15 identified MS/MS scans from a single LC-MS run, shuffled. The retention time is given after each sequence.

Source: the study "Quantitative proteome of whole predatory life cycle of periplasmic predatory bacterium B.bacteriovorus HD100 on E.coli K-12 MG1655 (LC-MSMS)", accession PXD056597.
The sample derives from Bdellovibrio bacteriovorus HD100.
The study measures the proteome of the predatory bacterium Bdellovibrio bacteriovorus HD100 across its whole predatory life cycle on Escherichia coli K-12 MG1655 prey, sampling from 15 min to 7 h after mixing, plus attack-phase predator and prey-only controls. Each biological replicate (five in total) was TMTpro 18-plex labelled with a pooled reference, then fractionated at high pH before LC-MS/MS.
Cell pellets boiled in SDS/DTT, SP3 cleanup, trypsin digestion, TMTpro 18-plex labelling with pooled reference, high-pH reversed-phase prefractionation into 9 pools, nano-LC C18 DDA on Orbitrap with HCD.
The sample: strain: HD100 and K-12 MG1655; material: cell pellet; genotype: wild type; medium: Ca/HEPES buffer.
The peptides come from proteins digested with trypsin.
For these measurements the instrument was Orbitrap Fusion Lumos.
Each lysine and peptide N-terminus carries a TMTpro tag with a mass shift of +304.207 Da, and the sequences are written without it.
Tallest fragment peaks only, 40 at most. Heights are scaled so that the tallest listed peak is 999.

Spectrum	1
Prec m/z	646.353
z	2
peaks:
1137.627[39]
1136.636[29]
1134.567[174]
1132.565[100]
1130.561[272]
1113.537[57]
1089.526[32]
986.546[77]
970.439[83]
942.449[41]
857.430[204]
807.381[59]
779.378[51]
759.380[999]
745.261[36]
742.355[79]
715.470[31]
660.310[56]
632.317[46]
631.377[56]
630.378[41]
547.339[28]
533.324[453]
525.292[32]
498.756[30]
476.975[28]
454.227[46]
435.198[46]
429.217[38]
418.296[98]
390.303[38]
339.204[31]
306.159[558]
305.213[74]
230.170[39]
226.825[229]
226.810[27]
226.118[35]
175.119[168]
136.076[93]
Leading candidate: IDPLQDMR
ID confidence: 0.95
Lower-ranked matches: none found
Ions assigned: y1 at 175.119, tag ion at 305.213, y2 at 306.159, internal PLQ at 339.204, a1 at 390.303, b1 at 418.296, internal DPLQ at 454.227, b2 at 533.324, b3 at 630.378, y6-17 at 742.355, y6 at 759.380, b6 at 986.546
Retention time: 68.2 min

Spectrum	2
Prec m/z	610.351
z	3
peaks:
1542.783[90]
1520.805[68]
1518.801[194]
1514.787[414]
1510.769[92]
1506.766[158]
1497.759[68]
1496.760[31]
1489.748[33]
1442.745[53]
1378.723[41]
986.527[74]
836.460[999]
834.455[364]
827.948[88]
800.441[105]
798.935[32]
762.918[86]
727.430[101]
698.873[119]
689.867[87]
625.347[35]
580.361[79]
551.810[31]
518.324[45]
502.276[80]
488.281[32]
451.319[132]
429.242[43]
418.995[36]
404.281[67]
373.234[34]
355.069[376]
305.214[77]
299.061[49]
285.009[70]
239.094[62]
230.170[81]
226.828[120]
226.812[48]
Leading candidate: VNAREEVFEK
ID confidence: 0.99
Lower-ranked matches: none found
Ions assigned: tag ion at 305.214, b4^2+ at 373.234, b1 at 404.281, b5-17^2+ at 429.242, y1 at 451.319, b6^2+ at 502.276, b2 at 518.324, b7^2+ at 551.810, y2 at 580.361, b8^2+ at 625.347, b9^2+ at 689.867, y3 at 727.430, b6-17 at 986.527, b9 at 1378.723
Retention time: 53.7 min

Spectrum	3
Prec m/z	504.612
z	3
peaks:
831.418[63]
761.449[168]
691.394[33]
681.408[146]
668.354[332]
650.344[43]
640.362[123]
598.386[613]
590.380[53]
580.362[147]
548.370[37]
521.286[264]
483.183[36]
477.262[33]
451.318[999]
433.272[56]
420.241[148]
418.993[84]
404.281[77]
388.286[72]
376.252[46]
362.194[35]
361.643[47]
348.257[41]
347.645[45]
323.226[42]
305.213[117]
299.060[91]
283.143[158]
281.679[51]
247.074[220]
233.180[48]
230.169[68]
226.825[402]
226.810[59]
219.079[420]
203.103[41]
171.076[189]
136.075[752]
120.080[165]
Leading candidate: DTFYTEK
ID confidence: 0.98
Lower-ranked matches: none found
Ions assigned: imm F at 120.080, imm Y at 136.075, y2-18^2+ at 281.679, tag ion at 305.213, b1 at 420.241, y1 at 451.318, b2 at 521.286, y2 at 580.362, a3 at 640.362, b3-18 at 650.344, b3 at 668.354, y3 at 681.408, b4 at 831.418
Retention time: 55.4 min

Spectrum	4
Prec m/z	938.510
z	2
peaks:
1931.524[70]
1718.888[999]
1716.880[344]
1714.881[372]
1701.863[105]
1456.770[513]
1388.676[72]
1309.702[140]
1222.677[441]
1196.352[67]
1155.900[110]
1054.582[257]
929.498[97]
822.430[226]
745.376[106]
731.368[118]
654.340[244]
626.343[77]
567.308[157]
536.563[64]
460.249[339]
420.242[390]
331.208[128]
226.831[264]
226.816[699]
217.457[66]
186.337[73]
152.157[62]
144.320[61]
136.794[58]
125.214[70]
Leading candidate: DFSPAPIIGVDEVGR
ID confidence: 0.99
Lower-ranked matches: none found
Ions assigned: y3 at 331.208, b1 at 420.242, y4 at 460.249, b2 at 567.308, a3 at 626.343, b3 at 654.340, y7 at 731.368, b5 at 822.430, precursor-18^2+ at 929.498, y10 at 1054.582, y12 at 1222.677, y13 at 1309.702, y14 at 1456.770
Retention time: 77.7 min

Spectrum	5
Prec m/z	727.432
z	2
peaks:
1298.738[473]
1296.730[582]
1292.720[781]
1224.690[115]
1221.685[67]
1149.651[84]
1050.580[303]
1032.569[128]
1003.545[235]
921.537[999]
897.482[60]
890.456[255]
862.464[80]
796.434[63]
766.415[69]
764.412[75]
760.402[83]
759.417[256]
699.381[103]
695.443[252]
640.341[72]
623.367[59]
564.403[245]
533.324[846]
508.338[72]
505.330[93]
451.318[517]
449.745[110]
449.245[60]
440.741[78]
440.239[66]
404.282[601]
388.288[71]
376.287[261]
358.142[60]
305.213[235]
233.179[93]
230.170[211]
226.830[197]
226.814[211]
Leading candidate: VEPEMLK
ID confidence: 0.98
Lower-ranked matches: none found
Ions assigned: tag ion at 305.213, internal PEM at 358.142, a1 at 376.287, b1 at 404.282, y1 at 451.318, a2 at 505.330, b2 at 533.324, y2 at 564.403, y3 at 695.443, b4 at 759.417, a5 at 862.464, b5 at 890.456, y5 at 921.537, b6 at 1003.545, y6-18 at 1032.569, y6 at 1050.580
Retention time: 64.5 min

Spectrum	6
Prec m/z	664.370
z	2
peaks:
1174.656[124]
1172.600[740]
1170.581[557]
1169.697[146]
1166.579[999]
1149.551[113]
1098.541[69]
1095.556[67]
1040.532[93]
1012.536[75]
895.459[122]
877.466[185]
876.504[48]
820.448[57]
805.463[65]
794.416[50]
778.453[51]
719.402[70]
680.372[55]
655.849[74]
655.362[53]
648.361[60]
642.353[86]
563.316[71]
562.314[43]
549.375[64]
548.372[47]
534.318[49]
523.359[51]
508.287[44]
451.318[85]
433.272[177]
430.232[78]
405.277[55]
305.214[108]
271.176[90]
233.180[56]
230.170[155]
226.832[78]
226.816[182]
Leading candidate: QTNATGYLR
ID confidence: 0.99
Lower-ranked matches: none found
Ions assigned: y2-17 at 271.176, tag ion at 305.214, a1 at 405.277, b1 at 433.272, y4 at 508.287, b2 at 534.318, b3 at 648.361, precursor-18^2+ at 655.362, precursor-17^2+ at 655.849, y6 at 680.372, b4 at 719.402, y7 at 794.416, b5 at 820.448, b6 at 877.466, y8 at 895.459, a7 at 1012.536, b7 at 1040.532
Retention time: 43.0 min

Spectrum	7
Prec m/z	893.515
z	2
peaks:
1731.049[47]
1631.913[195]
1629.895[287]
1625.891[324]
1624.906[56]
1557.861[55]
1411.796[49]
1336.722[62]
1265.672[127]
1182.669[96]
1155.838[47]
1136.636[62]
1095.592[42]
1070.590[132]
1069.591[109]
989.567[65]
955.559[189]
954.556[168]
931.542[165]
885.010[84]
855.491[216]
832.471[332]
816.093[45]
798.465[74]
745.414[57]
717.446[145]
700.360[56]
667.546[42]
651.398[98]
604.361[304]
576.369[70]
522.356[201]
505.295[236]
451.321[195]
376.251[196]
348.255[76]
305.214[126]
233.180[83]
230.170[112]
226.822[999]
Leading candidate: AEVIDVGFEAK
ID confidence: 0.99
Lower-ranked matches: none found
Ions assigned: tag ion at 305.214, a1 at 348.255, b1 at 376.251, y1 at 451.321, b2 at 505.295, y2 at 522.356, a3 at 576.369, b3 at 604.361, y3 at 651.398, b4 at 717.446, y4 at 798.465, b5 at 832.471, y5 at 855.491, precursor-17^2+ at 885.010, b6 at 931.542, y6 at 954.556, y6 isotope at 955.559, y7 at 1069.591, y7 isotope at 1070.590, y8 at 1182.669
Retention time: 74.8 min

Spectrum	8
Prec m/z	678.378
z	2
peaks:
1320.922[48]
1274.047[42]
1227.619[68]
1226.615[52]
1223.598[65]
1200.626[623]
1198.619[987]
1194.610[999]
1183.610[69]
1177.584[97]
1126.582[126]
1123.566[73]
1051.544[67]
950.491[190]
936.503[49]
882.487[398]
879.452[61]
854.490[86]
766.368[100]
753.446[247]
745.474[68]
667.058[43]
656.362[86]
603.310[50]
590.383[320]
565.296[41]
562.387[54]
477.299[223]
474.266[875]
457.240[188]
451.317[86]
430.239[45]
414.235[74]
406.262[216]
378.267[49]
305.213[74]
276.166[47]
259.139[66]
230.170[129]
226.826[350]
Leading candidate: TAIYEPTTR
ID confidence: 0.99
Lower-ranked matches: none found
Ions assigned: y2-17 at 259.139, y2 at 276.166, tag ion at 305.213, a1 at 378.267, b1 at 406.262, y4-17 at 457.240, y4 at 474.266, b2 at 477.299, a3 at 562.387, b3 at 590.383, y5 at 603.310, b4 at 753.446, y6 at 766.368, a5 at 854.490, y7 at 879.452, b5 at 882.487, y8 at 950.491
Retention time: 46.6 min

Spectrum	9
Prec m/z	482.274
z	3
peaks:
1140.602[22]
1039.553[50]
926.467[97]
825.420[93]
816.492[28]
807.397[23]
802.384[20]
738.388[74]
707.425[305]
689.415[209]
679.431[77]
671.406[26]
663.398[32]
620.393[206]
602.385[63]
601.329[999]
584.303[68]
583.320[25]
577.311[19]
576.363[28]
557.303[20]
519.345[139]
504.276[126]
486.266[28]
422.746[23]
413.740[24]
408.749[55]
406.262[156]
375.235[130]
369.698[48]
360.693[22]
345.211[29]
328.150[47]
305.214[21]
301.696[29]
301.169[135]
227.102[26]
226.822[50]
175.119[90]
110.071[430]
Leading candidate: TLTSHPETVR
ID confidence: 0.99
Lower-ranked matches: none found
Ions assigned: imm H at 110.071, y1 at 175.119, internal PE at 227.102, y5^2+ at 301.169, tag ion at 305.214, internal PET at 328.150, y6-18^2+ at 360.693, y6^2+ at 369.698, y3 at 375.235, b1 at 406.262, b5-18^2+ at 413.740, b5^2+ at 422.746, y4-18 at 486.266, y4 at 504.276, b2 at 519.345, b8-18^2+ at 577.311, y5-18 at 583.320, y5-17 at 584.303, y5 at 601.329, b3-18 at 602.385, b3 at 620.393, a4 at 679.431, b4-18 at 689.415, b4 at 707.425, y6 at 738.388, y7 at 825.420, y8 at 926.467, y9 at 1039.553
Retention time: 35.6 min

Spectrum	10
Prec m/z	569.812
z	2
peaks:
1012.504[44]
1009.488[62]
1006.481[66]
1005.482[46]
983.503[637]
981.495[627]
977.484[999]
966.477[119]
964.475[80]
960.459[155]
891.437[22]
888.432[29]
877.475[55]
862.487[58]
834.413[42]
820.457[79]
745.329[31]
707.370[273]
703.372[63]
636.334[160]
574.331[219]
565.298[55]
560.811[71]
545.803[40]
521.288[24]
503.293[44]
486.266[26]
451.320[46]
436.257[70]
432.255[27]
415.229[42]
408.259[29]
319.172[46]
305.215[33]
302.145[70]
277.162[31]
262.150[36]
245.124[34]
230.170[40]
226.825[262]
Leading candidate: MEAALGSR
ID confidence: 0.85
Lower-ranked matches: MEAAIGSR (0.10)
The I/L forms fit the peaks equally well.
Ions assigned, assuming the first: y2-17 at 245.124, y2 at 262.150, y3-17 at 302.145, tag ion at 305.215, y3 at 319.172, a1 at 408.259, y4-17 at 415.229, y4 at 432.255, b1 at 436.257, y5-17 at 486.266, y5 at 503.293, precursor-18^2+ at 560.811, b2 at 565.298, y6 at 574.331, b3 at 636.334, y7 at 703.372, b4 at 707.370, b5 at 820.457, b6 at 877.475
Retention time: 45.5 min

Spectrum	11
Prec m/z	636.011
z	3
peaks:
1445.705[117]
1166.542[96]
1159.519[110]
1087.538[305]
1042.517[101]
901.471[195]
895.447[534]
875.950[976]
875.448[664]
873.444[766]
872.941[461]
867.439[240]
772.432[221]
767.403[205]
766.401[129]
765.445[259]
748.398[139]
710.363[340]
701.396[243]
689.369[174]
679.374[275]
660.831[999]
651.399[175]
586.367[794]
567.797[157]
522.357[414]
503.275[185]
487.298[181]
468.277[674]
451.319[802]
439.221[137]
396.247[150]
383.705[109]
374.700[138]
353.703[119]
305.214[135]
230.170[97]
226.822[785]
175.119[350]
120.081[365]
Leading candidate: RMNLGEEADVLQAR
ID confidence: 0.99
Lower-ranked matches: none found
Ions assigned: y1 at 175.119, tag ion at 305.214, b3^2+ at 353.703, y4 at 487.298, b6^2+ at 503.275, b7^2+ at 567.797, y5 at 586.367, b9^2+ at 660.831, b3-17 at 689.369, y6 at 701.396, b10^2+ at 710.363, y7 at 772.432, y8 at 901.471, y10 at 1087.538, y13 at 1445.705
Retention time: 59.5 min

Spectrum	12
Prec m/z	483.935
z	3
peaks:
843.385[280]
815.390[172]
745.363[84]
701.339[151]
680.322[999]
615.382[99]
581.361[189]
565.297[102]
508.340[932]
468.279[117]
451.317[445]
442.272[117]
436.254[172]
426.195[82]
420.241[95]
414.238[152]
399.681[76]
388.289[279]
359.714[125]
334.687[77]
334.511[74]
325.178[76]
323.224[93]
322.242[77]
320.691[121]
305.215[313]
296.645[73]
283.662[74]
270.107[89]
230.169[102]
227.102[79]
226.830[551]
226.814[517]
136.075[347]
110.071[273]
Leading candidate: MEDYVGK
ID confidence: 0.98
Lower-ranked matches: none found
Ions assigned: imm Y at 136.075, tag ion at 305.215, b1 at 436.254, y1 at 451.317, y2 at 508.340, b2 at 565.297, b3 at 680.322, a4 at 815.390, b4 at 843.385
Retention time: 57.2 min

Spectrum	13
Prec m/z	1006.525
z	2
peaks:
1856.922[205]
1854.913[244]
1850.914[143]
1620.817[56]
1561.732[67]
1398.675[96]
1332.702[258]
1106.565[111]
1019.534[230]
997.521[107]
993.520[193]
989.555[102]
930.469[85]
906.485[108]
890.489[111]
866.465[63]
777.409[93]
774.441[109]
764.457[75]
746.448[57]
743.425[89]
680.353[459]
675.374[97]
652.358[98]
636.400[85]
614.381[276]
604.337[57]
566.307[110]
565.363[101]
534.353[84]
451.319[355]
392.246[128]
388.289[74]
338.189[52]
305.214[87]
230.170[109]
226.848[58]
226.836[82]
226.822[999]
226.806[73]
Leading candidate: SSSNPLESYEYK
ID confidence: 0.99
Lower-ranked matches: none found
Ions assigned: tag ion at 305.214, b1 at 392.246, y1 at 451.319, b3 at 566.307, y2 at 614.381, a4 at 652.358, b4 at 680.353, y3 at 743.425, b5 at 777.409, b6 at 890.489, y4 at 906.485, y5 at 993.520, precursor-18^2+ at 997.521, b7 at 1019.534, b8 at 1106.565, y8 at 1332.702, b10 at 1398.675, b11 at 1561.732, y11 at 1620.817
Retention time: 63.9 min

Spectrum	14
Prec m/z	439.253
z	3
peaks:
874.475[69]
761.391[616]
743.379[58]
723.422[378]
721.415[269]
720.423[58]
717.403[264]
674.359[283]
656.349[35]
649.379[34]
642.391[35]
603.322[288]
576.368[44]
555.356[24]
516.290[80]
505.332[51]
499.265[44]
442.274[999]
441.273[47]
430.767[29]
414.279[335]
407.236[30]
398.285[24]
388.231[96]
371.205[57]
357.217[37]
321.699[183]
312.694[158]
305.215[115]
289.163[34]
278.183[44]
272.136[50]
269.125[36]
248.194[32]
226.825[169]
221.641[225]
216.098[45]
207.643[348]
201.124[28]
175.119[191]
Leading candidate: HISASQVNR
ID confidence: 0.99
Lower-ranked matches: none found
Ions assigned: y1 at 175.119, internal IS at 201.124, internal SQ at 216.098, b1^2+ at 221.641, y2-17 at 272.136, b2^2+ at 278.183, y2 at 289.163, tag ion at 305.215, b3-18^2+ at 312.694, b3^2+ at 321.699, b4^2+ at 357.217, y3-17 at 371.205, y3 at 388.231, a1 at 414.279, b1 at 442.274, y4-17 at 499.265, y4 at 516.290, b2 at 555.356, y5 at 603.322, b3 at 642.391, y6-18 at 656.349, y6 at 674.359, y7-18 at 743.379, y7 at 761.391, y8 at 874.475
Retention time: 29.4 min

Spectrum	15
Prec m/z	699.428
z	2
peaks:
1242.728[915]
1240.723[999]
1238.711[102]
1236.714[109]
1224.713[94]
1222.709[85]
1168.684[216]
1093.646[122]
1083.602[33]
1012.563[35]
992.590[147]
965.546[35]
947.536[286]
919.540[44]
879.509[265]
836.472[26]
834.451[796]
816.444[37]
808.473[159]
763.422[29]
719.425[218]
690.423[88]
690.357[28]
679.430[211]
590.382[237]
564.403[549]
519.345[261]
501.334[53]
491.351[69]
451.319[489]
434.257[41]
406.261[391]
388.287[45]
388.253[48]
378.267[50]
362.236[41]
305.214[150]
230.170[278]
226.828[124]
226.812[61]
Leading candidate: TIAEDIK
ID confidence: 0.99
Lower-ranked matches: none found
Ions assigned: tag ion at 305.214, a1 at 378.267, b1 at 406.261, y1 at 451.319, a2 at 491.351, b2-18 at 501.334, b2 at 519.345, y2 at 564.403, b3 at 590.382, y3 at 679.430, precursor-18^2+ at 690.423, b4 at 719.425, y4 at 808.473, b5-18 at 816.444, b5 at 834.451, y5 at 879.509, a6 at 919.540, b6 at 947.536, y6 at 992.590
Retention time: 58.9 min